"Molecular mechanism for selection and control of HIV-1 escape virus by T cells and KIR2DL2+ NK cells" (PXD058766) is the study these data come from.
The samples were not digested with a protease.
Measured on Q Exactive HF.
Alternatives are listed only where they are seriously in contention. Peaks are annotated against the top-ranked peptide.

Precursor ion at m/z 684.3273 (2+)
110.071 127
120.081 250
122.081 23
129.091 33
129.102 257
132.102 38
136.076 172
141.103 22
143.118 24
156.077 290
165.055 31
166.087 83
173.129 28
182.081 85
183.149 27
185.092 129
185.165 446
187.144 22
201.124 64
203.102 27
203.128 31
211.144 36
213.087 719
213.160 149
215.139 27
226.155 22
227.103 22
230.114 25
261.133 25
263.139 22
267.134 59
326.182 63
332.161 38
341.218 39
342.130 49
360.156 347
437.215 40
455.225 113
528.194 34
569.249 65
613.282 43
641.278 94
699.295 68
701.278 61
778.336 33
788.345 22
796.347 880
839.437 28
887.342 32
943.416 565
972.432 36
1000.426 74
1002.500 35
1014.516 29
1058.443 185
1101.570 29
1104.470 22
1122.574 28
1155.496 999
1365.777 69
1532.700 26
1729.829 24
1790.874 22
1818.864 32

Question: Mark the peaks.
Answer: 110.071 is immonium H, 120.081 is immonium F, 156.077 is y1, 183.149 is internal IP-CO, 185.092 is internal PD-CO, 185.165 is a2, 211.144 is internal IP, 213.087 is internal PD, 213.160 is b2, 227.103 is internal PE, 326.182 is y3, 342.130 is internal PED, 360.156 is internal PDF, 437.215 is y4-H2O, 455.225 is y4, 528.194 is internal PEDEG, 569.249 is y10-H2O 2+, 641.278 is internal PEDEGI, 699.295 is y6, 701.278 is internal PDFPED, 778.336 is y7-H2O, 796.347 is y7, 943.416 is y8, 1058.443 is y9, 1155.496 is y10

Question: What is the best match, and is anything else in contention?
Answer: VIPDFPEDEGIH 99%